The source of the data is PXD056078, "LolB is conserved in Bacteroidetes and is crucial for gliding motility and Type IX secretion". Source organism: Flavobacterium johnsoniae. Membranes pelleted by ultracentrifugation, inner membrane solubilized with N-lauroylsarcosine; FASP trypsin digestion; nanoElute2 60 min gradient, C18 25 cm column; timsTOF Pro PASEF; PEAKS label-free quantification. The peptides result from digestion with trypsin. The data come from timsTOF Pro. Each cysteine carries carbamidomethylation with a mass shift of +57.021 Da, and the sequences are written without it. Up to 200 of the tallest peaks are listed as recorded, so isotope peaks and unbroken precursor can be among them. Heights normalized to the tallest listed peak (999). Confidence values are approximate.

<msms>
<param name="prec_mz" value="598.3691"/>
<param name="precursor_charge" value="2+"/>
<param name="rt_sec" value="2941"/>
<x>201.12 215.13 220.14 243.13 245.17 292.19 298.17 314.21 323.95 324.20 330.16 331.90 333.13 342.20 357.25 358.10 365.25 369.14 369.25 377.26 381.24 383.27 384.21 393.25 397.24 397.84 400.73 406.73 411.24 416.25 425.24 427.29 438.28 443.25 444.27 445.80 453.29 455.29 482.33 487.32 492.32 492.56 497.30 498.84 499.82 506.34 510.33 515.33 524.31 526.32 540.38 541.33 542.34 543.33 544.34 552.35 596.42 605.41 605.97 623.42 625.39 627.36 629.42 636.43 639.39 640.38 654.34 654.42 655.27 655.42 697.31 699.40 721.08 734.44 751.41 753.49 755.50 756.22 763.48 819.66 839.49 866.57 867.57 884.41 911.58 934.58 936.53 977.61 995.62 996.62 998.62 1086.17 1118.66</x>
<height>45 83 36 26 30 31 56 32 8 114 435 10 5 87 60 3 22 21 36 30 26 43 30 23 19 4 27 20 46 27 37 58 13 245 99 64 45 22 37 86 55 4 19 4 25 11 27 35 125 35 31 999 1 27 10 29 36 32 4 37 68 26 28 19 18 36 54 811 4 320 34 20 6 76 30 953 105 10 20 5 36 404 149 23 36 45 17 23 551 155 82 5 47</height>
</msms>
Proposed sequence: SIELVLPSLPK
Confidence in the match: 0.99
Mods: none
Formula: C56H98N12O16
Monoisotopic mass: 1194.7224 Da
Precursor mass error: +1.1 ppm
Matched intensity: 69%
Backbone bonds with an ion: 6 of 10
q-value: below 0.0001
From protein: GspD-like type II secretion system secretin protein (Fjoh_0618, A5FMB4)
Position in protein: 337-347
Order not shown by the fragments: S1-I2, P7-S8, L9-K11
Peak assignments: y5 541.33 | y7 753.49 | y6 654.42 | y9 995.62 | b3 330.16 | y8 866.57 | y6+i 655.42 | b4 443.25 | y9+i 996.62 | y8+i 867.57 | b5-18 524.31 | b7-18 734.44 | y3 357.25 | b2 201.12 | b4-18 425.24 | b8 839.49 | int IE 243.13 | y9-18 977.61 | int IELV 455.29 | int VLPS 397.24